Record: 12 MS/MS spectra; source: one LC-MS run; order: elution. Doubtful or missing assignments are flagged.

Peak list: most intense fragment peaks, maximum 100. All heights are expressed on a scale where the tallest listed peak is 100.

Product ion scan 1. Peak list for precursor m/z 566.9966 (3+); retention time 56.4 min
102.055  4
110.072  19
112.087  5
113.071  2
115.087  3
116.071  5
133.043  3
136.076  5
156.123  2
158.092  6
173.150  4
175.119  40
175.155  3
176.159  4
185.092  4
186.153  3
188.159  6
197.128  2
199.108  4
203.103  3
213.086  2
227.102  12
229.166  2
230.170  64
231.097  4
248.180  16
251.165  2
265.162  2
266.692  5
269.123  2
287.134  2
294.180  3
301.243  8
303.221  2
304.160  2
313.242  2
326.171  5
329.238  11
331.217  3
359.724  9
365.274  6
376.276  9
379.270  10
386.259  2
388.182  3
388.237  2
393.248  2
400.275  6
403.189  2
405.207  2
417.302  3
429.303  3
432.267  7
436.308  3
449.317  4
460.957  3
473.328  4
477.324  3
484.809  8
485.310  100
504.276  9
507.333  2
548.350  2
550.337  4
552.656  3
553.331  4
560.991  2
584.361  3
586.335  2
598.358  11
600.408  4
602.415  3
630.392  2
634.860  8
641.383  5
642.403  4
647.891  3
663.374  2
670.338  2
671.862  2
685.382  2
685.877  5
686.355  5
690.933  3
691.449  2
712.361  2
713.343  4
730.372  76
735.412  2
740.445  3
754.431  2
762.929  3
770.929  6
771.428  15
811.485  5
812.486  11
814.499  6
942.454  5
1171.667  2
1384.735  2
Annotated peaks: 102.055 = immonium E, 112.087 = immonium R-NH3, 158.092 = y1-NH3, 175.119 = y1, 185.092 = internal PD-CO, 199.108 = internal PE-CO, 203.103 = internal TE-CO, 213.086 = internal PD, 227.102 = internal PE, 230.170 = cleaved tag, 231.097 = internal TE, 287.134 = y2-NH3, 301.243 = a1, 304.160 = y2, 326.171 = internal PEV, 329.238 = b1, 379.270 = b3^2, 388.182 = y3-NH3, 400.275 = b2, 405.207 = y3, 429.303 = internal AK[TMT6plex], 485.310 = b5^2, 504.276 = y4, 560.991 = p-H2O^3, 598.358 = b7^2, 641.383 = internal AK[TMT6plex]PD, 647.891 = b8^2, 685.877 = y10^2, 712.361 = y6-H2O, 713.343 = y6-NH3, 730.372 = y6, 762.929 = b10^2, 942.454 = y8
Likeliest peptide: [TMT6plex]-VAK[TMT6plex]PDPEVTER (99%)
Error: -2.2 ppm
Explained intensity: 60%
From protein: Hemopexin (HPX, Q3SZV7)

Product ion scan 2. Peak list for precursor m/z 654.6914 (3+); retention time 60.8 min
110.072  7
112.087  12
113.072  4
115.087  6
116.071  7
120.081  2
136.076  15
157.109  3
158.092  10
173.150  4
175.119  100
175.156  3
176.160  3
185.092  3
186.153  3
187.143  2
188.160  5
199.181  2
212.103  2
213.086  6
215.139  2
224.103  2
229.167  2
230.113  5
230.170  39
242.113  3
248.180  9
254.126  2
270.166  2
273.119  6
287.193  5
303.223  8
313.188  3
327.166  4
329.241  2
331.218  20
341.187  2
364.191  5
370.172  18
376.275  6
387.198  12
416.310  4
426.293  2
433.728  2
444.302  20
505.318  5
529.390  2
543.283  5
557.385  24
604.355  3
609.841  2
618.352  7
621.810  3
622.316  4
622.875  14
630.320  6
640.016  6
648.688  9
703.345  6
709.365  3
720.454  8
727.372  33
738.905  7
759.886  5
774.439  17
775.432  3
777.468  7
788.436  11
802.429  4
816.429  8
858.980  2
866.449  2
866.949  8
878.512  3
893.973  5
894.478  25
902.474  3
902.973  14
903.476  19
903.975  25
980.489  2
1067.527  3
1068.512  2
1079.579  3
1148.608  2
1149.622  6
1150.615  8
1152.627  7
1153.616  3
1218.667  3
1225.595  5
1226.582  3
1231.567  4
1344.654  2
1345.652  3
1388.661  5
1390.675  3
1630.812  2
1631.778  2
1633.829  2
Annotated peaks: 112.087 = immonium R-NH3, 136.076 = immonium Y, 157.109 = y1-H2O, 158.092 = y1-NH3, 175.119 = y1, 185.092 = internal PS, 213.086 = internal PD, 224.103 = internal PSG-H2O, 230.170 = cleaved tag, 242.113 = internal PSG, 273.119 = y2-NH3, 303.223 = a1, 331.218 = b1, 364.191 = y7^2, 370.172 = y3-NH3, 387.198 = y3, 416.310 = a2, 426.293 = b2-H2O, 433.728 = y8-NH3^2, 444.302 = b2, 529.390 = a3, 543.283 = y5, 557.385 = b3, 609.841 = b9-NH3^2, 618.352 = b9^2, 621.810 = y12^2, 622.316 = y12^2+i, 630.320 = y6, 648.688 = p-H2O^3, 703.345 = y13^2, 709.365 = y7-H2O, 720.454 = b4, 727.372 = y7, 738.905 = b12^2, 759.886 = y14^2, 777.468 = b5, 788.436 = b13^2, 816.429 = y15^2, 866.449 = y8-NH3, 878.512 = b6, 894.478 = b15^2, 980.489 = y9-NH3, 1067.527 = y10-NH3, 1218.667 = b9-NH3, 1225.595 = y12-NH3, 1388.661 = y13-NH3
Likeliest peptide: [TMT6plex]-TIIYGTSNRPSGVPDR (75%)

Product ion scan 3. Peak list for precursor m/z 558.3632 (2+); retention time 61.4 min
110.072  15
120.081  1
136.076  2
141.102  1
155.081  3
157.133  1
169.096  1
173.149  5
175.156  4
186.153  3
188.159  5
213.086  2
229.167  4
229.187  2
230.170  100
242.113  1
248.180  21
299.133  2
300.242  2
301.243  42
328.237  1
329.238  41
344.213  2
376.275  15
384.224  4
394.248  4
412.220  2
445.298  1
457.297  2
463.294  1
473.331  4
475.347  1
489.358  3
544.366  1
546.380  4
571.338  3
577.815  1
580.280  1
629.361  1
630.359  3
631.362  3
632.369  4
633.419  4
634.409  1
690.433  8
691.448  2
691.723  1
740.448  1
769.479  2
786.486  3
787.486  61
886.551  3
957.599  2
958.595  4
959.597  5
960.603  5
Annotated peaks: 155.081 = internal PG, 230.170 = cleaved tag, 242.113 = internal PGS, 299.133 = internal PGSG, 301.243 = a1, 329.238 = b1, 376.275 = y1, 394.248 = y6^2, 412.220 = internal PGSGI, 489.358 = y2, 546.380 = y3, 633.419 = y4, 690.433 = y5, 740.448 = b6, 769.479 = y6-H2O, 787.486 = y6
Likeliest peptide: [TMT6plex]-VPGSGIK[TMT6plex] (75%)

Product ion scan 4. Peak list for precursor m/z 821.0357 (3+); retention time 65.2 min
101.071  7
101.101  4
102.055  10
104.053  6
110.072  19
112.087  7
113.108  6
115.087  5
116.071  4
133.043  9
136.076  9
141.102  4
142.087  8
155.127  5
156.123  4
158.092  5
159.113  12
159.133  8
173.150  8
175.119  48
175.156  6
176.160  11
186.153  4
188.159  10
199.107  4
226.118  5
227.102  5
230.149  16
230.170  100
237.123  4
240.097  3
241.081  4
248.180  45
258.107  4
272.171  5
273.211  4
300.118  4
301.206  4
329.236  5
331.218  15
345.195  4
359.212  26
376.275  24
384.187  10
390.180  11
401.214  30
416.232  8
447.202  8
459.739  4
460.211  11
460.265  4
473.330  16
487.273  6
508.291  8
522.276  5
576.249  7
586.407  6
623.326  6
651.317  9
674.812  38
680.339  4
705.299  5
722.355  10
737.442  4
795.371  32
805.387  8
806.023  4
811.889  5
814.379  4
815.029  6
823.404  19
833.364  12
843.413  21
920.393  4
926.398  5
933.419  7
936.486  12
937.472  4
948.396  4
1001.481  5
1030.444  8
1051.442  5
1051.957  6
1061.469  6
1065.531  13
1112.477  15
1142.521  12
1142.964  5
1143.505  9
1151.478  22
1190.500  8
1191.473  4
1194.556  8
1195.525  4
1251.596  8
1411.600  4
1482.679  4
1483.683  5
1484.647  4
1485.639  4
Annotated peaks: 101.071 = immonium Q, 102.055 = immonium E, 112.087 = immonium R-NH3, 133.043 = immonium C(cam), 158.092 = y1-NH3, 175.119 = y1, 230.170 = cleaved tag, 272.171 = y2, 273.211 = a1, 301.206 = b1, 416.232 = b2, 705.299 = b4, 811.889 = y14-H2O^2, 815.029 = p-NH3^3, 843.413 = y7, 933.419 = b6, 1061.469 = b7, 1142.521 = y10, 1190.500 = b8, 1484.647 = b11-H2O, 1485.639 = b11-NH3
Likeliest peptide: [TMT6plex]-ADC[Carbamidomethyl]EDLQEQPSDPC[Carbamidomethyl]SLNPR via the M+1 peak (75%)

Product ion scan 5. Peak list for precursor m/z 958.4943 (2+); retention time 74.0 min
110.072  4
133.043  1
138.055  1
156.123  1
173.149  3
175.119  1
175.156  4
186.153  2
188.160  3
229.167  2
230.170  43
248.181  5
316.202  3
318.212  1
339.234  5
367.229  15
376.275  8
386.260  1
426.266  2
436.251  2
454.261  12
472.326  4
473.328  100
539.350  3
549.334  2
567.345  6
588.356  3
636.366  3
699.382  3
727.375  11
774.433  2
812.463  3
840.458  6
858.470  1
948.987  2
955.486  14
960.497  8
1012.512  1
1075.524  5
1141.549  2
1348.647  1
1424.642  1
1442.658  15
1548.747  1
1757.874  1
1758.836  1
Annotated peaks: 110.072 = immonium H, 133.043 = immonium C(cam), 230.170 = cleaved tag, 339.234 = a1, 367.229 = b1, 376.275 = y1, 426.266 = a2, 436.251 = b2-H2O, 454.261 = b2, 473.328 = y2, 539.350 = a3, 549.334 = b3-H2O, 567.345 = b3, 588.356 = y3, 699.382 = a4, 727.375 = b4, 774.433 = y4, 812.463 = a5, 840.458 = b5, 948.987 = p-H2O^2, 955.486 = b6, 960.497 = y6, 1012.512 = b7, 1075.524 = y7, 1141.549 = b8, 1348.647 = y9, 1424.642 = b10-H2O, 1442.658 = b10, 1548.747 = y11
Likeliest peptide: [TMT6plex]-HSIC[Carbamidomethyl]IN[Deamidated]GEWDPK[TMT6plex] via the M+1 peak (90%)
Explained intensity: 88%
From protein: Complement factor H (CFH, Q28085)

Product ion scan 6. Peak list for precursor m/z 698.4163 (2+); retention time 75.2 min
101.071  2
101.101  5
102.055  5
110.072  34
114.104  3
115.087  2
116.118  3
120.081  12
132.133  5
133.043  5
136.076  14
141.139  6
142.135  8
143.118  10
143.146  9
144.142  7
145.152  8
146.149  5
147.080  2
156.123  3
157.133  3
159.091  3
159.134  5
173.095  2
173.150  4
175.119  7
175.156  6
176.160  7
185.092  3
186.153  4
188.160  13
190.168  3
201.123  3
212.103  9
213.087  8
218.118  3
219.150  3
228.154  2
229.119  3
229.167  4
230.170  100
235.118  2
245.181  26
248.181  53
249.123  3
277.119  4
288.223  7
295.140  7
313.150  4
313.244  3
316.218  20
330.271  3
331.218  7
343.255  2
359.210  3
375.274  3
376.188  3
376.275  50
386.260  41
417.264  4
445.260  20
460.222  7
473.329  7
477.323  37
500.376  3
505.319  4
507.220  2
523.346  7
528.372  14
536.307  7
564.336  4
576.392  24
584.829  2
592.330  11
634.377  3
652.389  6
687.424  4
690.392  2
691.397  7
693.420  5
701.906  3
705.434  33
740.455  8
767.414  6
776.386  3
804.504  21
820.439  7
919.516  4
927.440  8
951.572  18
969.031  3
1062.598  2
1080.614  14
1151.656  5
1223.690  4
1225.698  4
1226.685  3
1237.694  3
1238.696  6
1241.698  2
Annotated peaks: 110.072 = immonium H, 120.081 = immonium F, 230.170 = cleaved tag, 235.118 = b2, 376.188 = internal FLD, 376.275 = y1, 417.264 = a4, 445.260 = b4, 576.392 = y3, 592.330 = b5, 804.504 = y5, 820.439 = b7, 951.572 = y6
Likeliest peptide: HPPLFLDTVK[TMT6plex] (90%)
Error: +4.0 ppm
Explained intensity: 33%

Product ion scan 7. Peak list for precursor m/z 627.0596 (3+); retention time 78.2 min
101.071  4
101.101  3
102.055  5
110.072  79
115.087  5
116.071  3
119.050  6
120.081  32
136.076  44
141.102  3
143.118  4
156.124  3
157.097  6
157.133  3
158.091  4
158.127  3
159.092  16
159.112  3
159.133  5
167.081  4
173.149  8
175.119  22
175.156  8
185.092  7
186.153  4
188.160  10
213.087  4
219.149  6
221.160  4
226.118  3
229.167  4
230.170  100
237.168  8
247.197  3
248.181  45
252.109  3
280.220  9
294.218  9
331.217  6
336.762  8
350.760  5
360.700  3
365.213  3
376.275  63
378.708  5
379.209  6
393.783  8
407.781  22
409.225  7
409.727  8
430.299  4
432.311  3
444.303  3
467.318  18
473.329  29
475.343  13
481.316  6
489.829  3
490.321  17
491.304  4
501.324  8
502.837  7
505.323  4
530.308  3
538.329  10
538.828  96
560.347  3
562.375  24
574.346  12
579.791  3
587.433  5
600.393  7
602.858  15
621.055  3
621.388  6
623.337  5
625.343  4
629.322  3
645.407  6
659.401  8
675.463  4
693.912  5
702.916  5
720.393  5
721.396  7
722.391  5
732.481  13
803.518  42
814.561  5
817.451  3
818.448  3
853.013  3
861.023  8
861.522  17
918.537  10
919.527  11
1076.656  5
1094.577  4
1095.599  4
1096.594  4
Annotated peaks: 120.081 = immonium F, 230.170 = cleaved tag, 294.218 = b1^2, 350.760 = b2^2, 376.275 = y1, 407.781 = b3^2, 475.343 = y2, 481.316 = b4^2, 538.828 = b5^2, 562.375 = y3, 574.346 = b6^2, 587.433 = b1, 602.858 = b7^2, 621.055 = p-H2O^3, 621.388 = p-NH3^3, 659.401 = b8^2, 675.463 = y4, 693.912 = b9-H2O^2, 702.916 = b9^2, 732.481 = y5, 803.518 = y6, 814.561 = b3, 918.537 = y7, 1076.656 = b5
Likeliest peptide: [TMT6plex]-K[TMT6plex]LNFN[Deamidated]AGLSVK[TMT6plex] (99%)
Error: +1.2 ppm
Explained intensity: 45%
From protein: Complement component C9 (C9, Q3MHN2)

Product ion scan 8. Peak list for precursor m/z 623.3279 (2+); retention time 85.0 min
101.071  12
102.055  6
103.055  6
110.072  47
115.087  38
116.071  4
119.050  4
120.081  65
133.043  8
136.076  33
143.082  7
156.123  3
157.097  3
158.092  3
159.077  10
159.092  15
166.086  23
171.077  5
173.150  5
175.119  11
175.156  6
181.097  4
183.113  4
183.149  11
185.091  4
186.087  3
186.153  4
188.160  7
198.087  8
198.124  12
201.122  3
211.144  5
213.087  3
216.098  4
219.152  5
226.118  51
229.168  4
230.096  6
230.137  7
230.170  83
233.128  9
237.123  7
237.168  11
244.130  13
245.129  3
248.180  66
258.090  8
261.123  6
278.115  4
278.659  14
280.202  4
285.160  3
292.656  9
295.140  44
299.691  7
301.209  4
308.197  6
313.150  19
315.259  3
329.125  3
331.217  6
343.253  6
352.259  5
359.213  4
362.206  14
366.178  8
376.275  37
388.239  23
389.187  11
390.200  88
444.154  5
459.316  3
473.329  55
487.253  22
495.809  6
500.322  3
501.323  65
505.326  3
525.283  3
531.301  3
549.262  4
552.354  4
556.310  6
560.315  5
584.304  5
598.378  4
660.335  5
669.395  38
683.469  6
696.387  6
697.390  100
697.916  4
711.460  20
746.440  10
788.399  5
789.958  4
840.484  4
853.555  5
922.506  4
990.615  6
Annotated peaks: 101.071 = immonium Q, 120.081 = immonium F, 133.043 = immonium C(cam), 166.086 = y1, 230.170 = cleaved tag, 237.123 = y2, 295.140 = internal PQS-H2O, 308.197 = internal PPL, 313.150 = internal PQS, 362.206 = a1, 390.200 = b1, 487.253 = b2, 549.262 = y5, 556.310 = a3, 584.304 = b3, 669.395 = a4, 697.390 = b4, 922.506 = b6
Likeliest peptide: [TMT6plex]-C[Carbamidomethyl]PPLPQSAF (99%)
Error: -1.1 ppm
Explained intensity: 39%

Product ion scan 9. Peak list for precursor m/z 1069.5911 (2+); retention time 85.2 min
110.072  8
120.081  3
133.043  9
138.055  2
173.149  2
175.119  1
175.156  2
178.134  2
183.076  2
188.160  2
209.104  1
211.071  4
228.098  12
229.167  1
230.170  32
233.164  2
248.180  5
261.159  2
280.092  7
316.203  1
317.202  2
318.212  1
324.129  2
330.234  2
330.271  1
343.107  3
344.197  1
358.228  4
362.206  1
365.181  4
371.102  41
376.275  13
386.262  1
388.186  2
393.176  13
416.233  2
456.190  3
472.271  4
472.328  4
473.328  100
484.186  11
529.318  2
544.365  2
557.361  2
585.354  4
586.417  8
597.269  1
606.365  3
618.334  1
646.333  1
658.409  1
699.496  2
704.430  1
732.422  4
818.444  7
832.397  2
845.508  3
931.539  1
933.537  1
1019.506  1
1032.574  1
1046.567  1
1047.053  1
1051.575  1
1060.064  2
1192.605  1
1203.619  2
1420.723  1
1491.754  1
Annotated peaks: 120.081 = immonium F, 230.170 = cleaved tag, 233.164 = internal LF-CO, 261.159 = internal LF, 330.234 = a1, 358.228 = b1, 376.275 = y1, 472.271 = b2, 473.328 = y2, 544.365 = y3, 557.361 = a3, 585.354 = b3, 646.333 = y9^2, 658.409 = y4, 704.430 = a4, 732.422 = b4, 845.508 = b5, 933.537 = y6, 1060.064 = p-NH3^2, 1203.619 = b8
Likeliest peptide: [TMT6plex]-QNLFLNEDQFNAPK[TMT6plex] via the M+2 peak (90%)
Explained intensity: 50%
From protein: Pantetheinase (VNN1, Q58CQ9)

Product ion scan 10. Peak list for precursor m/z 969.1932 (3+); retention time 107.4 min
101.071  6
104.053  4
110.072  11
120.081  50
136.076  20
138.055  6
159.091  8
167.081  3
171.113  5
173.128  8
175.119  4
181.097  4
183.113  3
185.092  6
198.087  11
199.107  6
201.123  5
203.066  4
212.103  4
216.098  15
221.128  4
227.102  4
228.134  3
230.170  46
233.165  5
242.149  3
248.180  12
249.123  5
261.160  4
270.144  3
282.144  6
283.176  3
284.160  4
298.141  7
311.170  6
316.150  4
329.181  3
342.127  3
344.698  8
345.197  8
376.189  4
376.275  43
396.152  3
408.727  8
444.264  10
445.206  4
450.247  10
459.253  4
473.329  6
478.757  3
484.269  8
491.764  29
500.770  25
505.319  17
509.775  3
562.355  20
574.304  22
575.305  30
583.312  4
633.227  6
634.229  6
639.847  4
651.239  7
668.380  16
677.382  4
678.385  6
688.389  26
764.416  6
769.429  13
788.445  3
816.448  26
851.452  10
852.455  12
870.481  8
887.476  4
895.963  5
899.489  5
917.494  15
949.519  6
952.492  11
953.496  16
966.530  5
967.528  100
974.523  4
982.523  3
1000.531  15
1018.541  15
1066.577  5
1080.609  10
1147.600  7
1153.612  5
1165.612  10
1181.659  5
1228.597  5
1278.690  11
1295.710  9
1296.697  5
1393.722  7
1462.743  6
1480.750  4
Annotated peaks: 101.071 = immonium Q, 104.053 = immonium M, 120.081 = immonium F, 136.076 = immonium Y, 230.170 = cleaved tag, 298.141 = internal LDS-H2O, 311.170 = internal INT-H2O, 316.150 = internal LDS, 329.181 = internal INT, 345.197 = b1, 376.189 = internal FLD, 376.275 = y1, 444.264 = b2, 505.319 = y2, 575.305 = b3, 668.380 = y3, 688.389 = b4, 769.429 = y4, 816.448 = b5, 870.481 = y5, 899.489 = b6-H2O, 917.494 = b6, 1000.531 = b7-H2O, 1018.541 = b7, 1147.600 = b8-H2O, 1165.612 = b8, 1278.690 = b9, 1393.722 = b10, 1462.743 = b11-H2O, 1480.750 = b11
Likeliest peptide: [TMT6plex]-DVMLQTTFLDSINTLP[Oxidation]TTYEK[TMT6plex] via the M+1 peak (90%)
Explained intensity: 43%
From protein: Complement component C9 (C9, Q3MHN2)

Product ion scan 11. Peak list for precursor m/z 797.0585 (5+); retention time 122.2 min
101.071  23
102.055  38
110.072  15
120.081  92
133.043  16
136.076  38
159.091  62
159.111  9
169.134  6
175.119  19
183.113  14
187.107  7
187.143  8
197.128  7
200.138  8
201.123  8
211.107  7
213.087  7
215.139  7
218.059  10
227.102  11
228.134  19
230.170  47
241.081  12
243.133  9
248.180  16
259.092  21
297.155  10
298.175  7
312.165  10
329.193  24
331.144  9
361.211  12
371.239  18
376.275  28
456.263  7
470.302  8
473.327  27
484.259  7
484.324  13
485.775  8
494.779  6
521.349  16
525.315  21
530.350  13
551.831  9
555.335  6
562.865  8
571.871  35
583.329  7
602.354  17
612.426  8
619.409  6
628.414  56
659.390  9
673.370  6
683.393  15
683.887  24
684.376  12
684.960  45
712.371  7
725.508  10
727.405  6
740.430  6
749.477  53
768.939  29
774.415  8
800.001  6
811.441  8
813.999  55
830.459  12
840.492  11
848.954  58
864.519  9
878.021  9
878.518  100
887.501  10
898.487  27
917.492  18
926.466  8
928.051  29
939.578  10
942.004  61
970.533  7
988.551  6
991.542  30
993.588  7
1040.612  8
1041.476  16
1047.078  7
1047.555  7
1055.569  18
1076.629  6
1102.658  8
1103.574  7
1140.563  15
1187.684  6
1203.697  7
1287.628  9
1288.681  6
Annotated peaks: 101.071 = immonium Q, 102.055 = immonium E, 133.043 = immonium C(cam), 136.076 = immonium Y, 175.119 = y1, 230.170 = cleaved tag, 312.165 = y3-NH3, 329.193 = y3, 331.144 = internal C[Carbamidomethyl]GL, 456.263 = y10^3, 470.302 = y7^2, 525.315 = y5, 551.831 = y8^2, 602.354 = y9^2, 683.887 = y10^2, 740.430 = y11^2, 768.939 = y12^2, 848.954 = y13^2, 898.487 = y14^2, 942.004 = y15^2, 991.542 = y16^2, 1040.612 = b14-H2O^2, 1055.569 = y17^2, 1102.658 = y8, 1203.697 = y9
Likeliest peptide: [TMT6plex]-M[Oxidation]PK[TMT6plex]IITILEEEVQVSVC[Carbamidomethyl]GLYTYGK[TMT6plex]PVPGR via the M+1 peak (75%); or [TMT6plex]-MP[Oxidation]K[TMT6plex]IITILEEEVQVSVC[Carbamidomethyl]GLYTYGK[TMT6plex]PVPGR via the M+1 peak (10%)
The peaks do not settle the modification site.
From protein: Alpha-2-macroglobulin (A2M, Q7SIH1)

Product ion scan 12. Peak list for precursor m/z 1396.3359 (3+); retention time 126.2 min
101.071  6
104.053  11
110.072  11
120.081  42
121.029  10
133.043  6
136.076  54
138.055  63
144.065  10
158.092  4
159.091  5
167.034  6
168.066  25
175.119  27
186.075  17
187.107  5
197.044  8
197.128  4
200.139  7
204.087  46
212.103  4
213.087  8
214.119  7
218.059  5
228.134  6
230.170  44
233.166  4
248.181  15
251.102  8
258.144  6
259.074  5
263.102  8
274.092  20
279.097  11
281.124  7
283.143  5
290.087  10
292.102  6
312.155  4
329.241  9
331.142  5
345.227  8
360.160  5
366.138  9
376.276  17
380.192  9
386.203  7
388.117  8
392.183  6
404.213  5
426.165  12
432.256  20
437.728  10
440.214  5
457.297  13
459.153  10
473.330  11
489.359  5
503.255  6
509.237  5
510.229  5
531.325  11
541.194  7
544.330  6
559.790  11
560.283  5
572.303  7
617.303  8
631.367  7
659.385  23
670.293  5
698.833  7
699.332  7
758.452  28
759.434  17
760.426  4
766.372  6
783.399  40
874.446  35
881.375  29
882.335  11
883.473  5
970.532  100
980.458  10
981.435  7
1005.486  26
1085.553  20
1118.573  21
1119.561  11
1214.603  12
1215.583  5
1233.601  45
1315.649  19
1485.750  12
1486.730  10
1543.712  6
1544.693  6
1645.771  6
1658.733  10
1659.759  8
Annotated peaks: 101.071 = immonium Q, 104.053 = immonium M, 120.081 = immonium F, 133.043 = immonium C(cam), 136.076 = immonium Y, 158.092 = y1-NH3, 175.119 = y1, 230.170 = cleaved tag, 258.144 = internal SGI, 312.155 = internal PDV, 329.241 = b1, 331.142 = internal LC[Carbamidomethyl]G, 345.227 = y3, 392.183 = internal LDY, 426.165 = internal DYF, 432.256 = y4, 440.214 = internal PDVQ, 457.297 = b2, 531.325 = y5, 541.194 = internal DYFD, 544.330 = b3, 631.367 = b4, 659.385 = y6, 758.452 = y7, 874.446 = b6, 970.532 = y9, 1085.553 = y10, 1214.603 = y11, 1315.649 = y12, 1485.750 = y14, 1645.771 = y15
Likeliest peptide: [TMT6plex]-VQSSQDM[Oxidation]LDYFDFIYDVNLC[Carbamidomethyl]GLTEDPDVQVSGIR via the M+3 peak (90%); or [TMT6plex]-VQSSQDMLDYFDFIYDVNLC[Carbamidomethyl]GLTEDP[Oxidation]DVQVSGIR via the M+3 peak (5%)
The peaks do not settle the modification site.
Explained intensity: 42%

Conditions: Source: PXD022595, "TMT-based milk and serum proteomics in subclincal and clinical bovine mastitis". Sample: Bos taurus. Conditions of this sample: material: serum. The peptides result from digestion with trypsin. Data acquired on Q Exactive.